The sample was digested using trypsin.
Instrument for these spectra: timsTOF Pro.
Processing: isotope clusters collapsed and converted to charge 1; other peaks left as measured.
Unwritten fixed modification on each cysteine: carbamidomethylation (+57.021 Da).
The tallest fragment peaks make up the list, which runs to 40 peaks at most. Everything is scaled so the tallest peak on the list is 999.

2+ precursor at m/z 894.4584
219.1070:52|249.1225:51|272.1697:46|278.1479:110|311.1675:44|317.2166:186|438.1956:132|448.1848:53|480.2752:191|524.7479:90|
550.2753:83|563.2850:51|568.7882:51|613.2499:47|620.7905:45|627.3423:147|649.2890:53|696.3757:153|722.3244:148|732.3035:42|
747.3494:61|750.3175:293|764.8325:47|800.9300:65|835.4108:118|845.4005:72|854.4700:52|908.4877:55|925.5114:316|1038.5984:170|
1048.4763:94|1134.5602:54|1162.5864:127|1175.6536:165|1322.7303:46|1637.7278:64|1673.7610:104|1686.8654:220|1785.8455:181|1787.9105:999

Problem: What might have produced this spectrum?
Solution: TSGGYFHLANIFYGLK (99%)

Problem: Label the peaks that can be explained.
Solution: 317.2166 (y3), 448.1848 (b5-H2O), 480.2752 (y4), 524.7479 (b10++), 613.2499 (b6), 627.3423 (y5), 722.3244 (a7), 732.3035 (b7-H2O), 750.3175 (b7), 835.4108 (y15-NH3++), 845.4005 (b8-H2O), 854.4700 (y7), 908.4877 (y8-NH3), 925.5114 (y8), 1038.5984 (y9), 1048.4763 (b10), 1175.6536 (y10), 1322.7303 (y11), 1686.8654 (y15), 1787.9105 (precursor)

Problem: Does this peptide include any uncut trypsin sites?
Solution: The peptide contains none.

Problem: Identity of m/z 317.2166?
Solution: mz=317.2166; ion=y3; description=the last 3 residues (GLK), charge 1+

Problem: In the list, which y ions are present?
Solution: y3, y4, y5, y7, y8, y9, y10, y11 and y15.